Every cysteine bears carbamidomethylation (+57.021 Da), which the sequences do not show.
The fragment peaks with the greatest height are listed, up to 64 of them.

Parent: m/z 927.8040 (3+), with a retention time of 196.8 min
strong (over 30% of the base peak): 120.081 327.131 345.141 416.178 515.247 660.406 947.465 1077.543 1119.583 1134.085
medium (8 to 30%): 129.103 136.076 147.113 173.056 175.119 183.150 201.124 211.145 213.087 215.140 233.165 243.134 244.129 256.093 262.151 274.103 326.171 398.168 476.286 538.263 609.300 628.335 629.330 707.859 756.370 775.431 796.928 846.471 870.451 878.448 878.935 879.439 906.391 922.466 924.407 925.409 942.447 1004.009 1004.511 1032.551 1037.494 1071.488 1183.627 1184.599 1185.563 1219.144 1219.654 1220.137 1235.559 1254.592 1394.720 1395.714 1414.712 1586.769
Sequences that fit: {"[+43.0058]-ETAAVIFLHGLGDTGHSWADALSTIR": 0.99}
PTMs: carbamylation on the N-terminus
Formula: C123H189N35O39
Error: +0.7 ppm
Backbone bonds with an ion: 17 of 25
Protein: Acyl-protein thioesterase 2 (LYPLA2, O95372)
Peak labels: {"F immonium": 120.081, "b1": 173.056, "y1": 175.119, "internal LS": 201.124, "internal TI": 215.140, "internal TAA": 244.129, "b2-18": 256.093, "b2": 274.103, "b3-18": 327.131, "b3": 345.141, "b4-18": 398.168, "b4": 416.178, "y4": 476.286, "b5": 515.247, "b6": 628.335, "y6": 660.406, "y13(2+)": 707.859, "y14-18(2+)": 756.370, "y7": 775.431, "y8": 846.471, "y25(3+)": 870.451, "y17(2+)": 878.935, "y17(2+) isotope": 879.439, "y18(2+)": 947.465, "y9": 1032.551, "y20(2+)": 1077.543, "y10": 1119.583, "y21(2+)": 1134.085, "y22(2+)": 1183.627, "y23(2+)": 1219.144, "y23(2+) isotope": 1219.654, "y13": 1414.712, "y15": 1586.769}
Apparently also in the isolation window: ETGQEHELIESMPLLEWFANNYK, 3+, precursor 926.77. Ions: y1 147.113, y4 538.263, y5 609.300, b8 924.407, y7 942.447, b9 1037.494, y8 1071.488, y11 1394.720

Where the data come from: Taxonomy: Homo sapiens. Sample details: run type: fraction series; strain: HEK293; material: cells; dose: 250 µg peptide; fraction: 02. Protease used: trypsin. Fragmentation used: HCD.